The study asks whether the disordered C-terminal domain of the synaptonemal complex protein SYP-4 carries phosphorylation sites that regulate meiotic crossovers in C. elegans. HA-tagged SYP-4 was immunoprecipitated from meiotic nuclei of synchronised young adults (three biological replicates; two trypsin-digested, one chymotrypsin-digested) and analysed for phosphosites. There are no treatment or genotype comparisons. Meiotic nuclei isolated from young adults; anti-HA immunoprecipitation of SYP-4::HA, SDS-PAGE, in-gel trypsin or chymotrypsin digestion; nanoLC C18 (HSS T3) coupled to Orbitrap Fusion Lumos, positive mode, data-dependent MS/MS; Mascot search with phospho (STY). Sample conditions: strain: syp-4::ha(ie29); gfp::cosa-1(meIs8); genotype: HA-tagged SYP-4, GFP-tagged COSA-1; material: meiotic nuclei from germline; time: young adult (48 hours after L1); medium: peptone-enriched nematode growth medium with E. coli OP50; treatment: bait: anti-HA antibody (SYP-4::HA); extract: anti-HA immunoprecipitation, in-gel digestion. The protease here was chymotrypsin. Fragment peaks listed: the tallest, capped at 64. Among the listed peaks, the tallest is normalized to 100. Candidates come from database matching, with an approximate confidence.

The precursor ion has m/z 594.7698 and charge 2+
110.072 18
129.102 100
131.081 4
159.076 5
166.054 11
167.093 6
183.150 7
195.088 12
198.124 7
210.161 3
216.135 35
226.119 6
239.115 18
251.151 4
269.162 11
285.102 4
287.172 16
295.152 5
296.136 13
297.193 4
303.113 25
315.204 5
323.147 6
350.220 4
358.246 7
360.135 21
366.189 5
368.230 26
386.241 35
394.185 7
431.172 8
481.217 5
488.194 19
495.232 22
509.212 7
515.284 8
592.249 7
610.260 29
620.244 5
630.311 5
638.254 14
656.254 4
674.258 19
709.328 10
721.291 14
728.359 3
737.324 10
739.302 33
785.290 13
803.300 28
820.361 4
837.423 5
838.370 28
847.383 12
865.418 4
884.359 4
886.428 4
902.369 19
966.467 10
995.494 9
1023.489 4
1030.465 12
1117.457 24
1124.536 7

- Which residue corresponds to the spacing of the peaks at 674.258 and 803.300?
  A gap of 129.042 fits glutamate (E), residue mass 129.043.

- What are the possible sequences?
  ASKVEDAGAGHM(ox) [0.99]

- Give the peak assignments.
  166.054 = y1; 303.113 = y2; 360.135 = y3; 431.172 = y4; 488.194 = y5; 674.258 = y7; 803.300 = y8; 902.369 = y9; 1030.465 = y10; 159.076 = b2; 287.172 = b3; 386.241 = b4; 515.284 = b5; 630.311 = b6; 886.428 = b10; 1023.489 = b11; 239.115 = y2-CH4SO; 285.102 = y2-H2O; 296.136 = y3-CH4SO; 495.232 = y6-CH4SO; 610.260 = y7-CH4SO; 656.254 = y7-H2O; 739.302 = y8-CH4SO; 785.290 = y8-H2O; 838.370 = y9-CH4SO; 884.359 = y9-H2O; 966.467 = y10-CH4SO; 269.162 = b3-H2O; 368.230 = b4-H2O; 131.081 = a2; 358.246 = a4; 995.494 = a11; 297.193 = int. SKV-H2O; 315.204 = int. SKV; 323.147 = int. GAGH; 110.072 = immonium H